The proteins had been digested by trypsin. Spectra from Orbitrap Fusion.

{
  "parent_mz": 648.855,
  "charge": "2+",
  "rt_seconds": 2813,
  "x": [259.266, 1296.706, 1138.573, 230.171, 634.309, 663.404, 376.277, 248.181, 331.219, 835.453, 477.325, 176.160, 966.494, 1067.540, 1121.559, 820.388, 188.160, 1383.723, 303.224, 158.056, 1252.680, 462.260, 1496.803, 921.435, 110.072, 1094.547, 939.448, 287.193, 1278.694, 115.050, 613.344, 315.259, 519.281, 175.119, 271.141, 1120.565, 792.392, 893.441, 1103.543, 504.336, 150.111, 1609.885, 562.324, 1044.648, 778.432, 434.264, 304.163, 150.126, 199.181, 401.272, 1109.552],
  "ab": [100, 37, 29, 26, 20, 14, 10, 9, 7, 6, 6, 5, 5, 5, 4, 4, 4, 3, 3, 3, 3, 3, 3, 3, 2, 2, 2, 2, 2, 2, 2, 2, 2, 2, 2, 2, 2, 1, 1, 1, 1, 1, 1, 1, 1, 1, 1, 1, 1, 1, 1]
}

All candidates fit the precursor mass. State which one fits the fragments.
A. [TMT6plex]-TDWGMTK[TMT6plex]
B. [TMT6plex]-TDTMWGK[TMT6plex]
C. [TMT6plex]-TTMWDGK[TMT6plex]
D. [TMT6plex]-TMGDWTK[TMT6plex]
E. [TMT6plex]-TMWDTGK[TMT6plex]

D, peptide [TMT6plex]-TMGDWTK[TMT6plex]. The number of matched b and y ions is 6 for A, 4 for B, 4 for C, 12 for D and 6 for E.

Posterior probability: 99%
Matched peaks: {"230.171": "intact tag", "303.224": "a1", "331.219": "b1", "376.277": "y1", "434.264": "a2", "462.260": "b2", "477.325": "y2", "519.281": "b3", "634.309": "b4", "663.404": "y3", "778.432": "y4", "792.392": "a5", "820.388": "b5", "835.453": "y5", "893.441": "a6", "921.435": "b6", "966.494": "y6", "1296.706": "p"}